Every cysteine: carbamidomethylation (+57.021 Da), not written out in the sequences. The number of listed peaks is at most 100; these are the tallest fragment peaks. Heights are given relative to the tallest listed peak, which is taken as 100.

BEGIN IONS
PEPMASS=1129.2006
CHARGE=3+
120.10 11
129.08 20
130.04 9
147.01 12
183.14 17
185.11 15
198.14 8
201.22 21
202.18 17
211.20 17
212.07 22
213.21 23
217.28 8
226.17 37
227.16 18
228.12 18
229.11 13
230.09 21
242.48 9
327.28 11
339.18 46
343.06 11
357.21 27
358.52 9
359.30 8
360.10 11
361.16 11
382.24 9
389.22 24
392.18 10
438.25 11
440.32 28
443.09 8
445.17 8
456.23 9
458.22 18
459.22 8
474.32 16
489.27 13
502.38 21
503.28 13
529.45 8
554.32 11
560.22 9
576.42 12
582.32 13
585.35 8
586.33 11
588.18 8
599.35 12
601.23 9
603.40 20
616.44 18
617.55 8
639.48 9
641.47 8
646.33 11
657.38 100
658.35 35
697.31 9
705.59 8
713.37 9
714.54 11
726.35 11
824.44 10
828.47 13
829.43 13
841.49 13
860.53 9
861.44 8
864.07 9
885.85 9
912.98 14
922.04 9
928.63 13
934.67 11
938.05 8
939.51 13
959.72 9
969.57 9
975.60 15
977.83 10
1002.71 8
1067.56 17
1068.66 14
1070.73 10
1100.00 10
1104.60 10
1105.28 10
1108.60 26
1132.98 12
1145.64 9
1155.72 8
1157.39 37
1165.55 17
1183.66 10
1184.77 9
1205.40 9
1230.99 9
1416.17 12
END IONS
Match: EVQTPQYLNPFDEPEAFVTIKDS(ph)PPQSTK [confident, 99%]
PTMs: phosphorylation on S23; Molecular formula: C149H226N35O53P; Calculated mass: 3384.5803 Da; Precursor mass error: -0.1 ppm; Matched intensity: 39%; Bonds covered: 12 of 28; From protein: EH domain-binding protein 1 (EHBP1, Q8NDI1); Taxon: Homo sapiens; Residues the ladder does not order: E1-Q3, P5-N9, F11-D12, P14-I20, P25-T28
Ions assigned:
120.10: F immonium
129.08: y1-H2O
147.01: y1
201.22: a2
211.20: b2-H2O
339.18: b3-H2O
357.21: b3
440.32: b4-H2O
458.22: b4
560.22: y5
657.38: y6
658.35: y6+i
726.35: y7-H3PO4
824.44: y7
828.47: b7-H2O
841.49: y8-H3PO4
912.98: y16(2+)
928.63: y17-H3PO4(2+)
939.51: y8
969.57: y9-H3PO4
977.83: y17(2+)
1067.56: y9
1068.66: y9+i
1108.60: y19(2+)
1157.39: y20(2+)
1183.66: y11-H3PO4
1184.77: y11-H3PO4+i

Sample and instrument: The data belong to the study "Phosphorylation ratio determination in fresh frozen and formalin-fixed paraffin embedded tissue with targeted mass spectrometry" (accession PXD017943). In terms of species, the sample is from Homo sapiens. Experimental condition: material: formalin-fixed paraffin-embedded brain tissue; clinical group: glioblastoma multiforme. Which instrument? Orbitrap Fusion Lumos. Fragment tolerance: 0.5 m/z.